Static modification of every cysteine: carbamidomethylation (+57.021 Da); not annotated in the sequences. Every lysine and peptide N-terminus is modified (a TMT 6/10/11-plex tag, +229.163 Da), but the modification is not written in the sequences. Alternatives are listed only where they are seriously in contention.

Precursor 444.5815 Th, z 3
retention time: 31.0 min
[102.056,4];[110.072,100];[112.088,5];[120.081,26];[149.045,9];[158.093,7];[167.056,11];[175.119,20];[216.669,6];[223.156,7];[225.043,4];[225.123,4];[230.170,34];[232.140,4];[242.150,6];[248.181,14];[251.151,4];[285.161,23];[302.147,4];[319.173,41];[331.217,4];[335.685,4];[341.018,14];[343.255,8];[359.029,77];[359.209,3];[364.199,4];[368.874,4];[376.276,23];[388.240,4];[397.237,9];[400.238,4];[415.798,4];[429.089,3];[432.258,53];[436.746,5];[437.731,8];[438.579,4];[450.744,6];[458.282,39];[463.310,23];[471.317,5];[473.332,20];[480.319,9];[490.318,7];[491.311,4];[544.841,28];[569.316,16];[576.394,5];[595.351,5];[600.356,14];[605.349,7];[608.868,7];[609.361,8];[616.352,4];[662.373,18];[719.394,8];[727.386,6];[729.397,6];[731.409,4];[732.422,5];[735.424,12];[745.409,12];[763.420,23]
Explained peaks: {"175.119": "y1 +R", "232.140": "y2 +G", "319.173": "y3 +S", "432.258": "y4 +I", "569.316": "y5 +H", "285.161": "y5++", "335.685": "y6++ +T", "727.386": "y7 +G", "364.199": "y7++", "437.731": "y8++ +F", "343.255": "b1 +I", "458.282": "b2 +D", "605.349": "b3 +F", "662.373": "b4 +G", "763.420": "b5 +T", "450.744": "b6++ +H", "158.093": "y1-NH3", "302.147": "y3-NH3", "745.409": "b5-H2O", "735.424": "a5", "438.579": "precursor-H2O+++", "223.156": "internal HI-CO", "251.151": "internal HI", "110.072": "imm(H)", "112.088": "imm(R-NH3)", "120.081": "imm(F)", "230.170": "cleaved tag"}
Best hit: IDFGTHISGR
Confidence in the match: 0.99
Other possibilities: none found
Modifications: only the fixed ones | Error: +2.3 ppm | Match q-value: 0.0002

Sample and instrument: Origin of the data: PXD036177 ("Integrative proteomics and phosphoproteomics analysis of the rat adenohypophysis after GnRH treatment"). The biological source of the sample is Rattus norvegicus. Protease for the digest: trypsin. The instrument in this experiment was Q Exactive HF; ions were fragmented by HCD.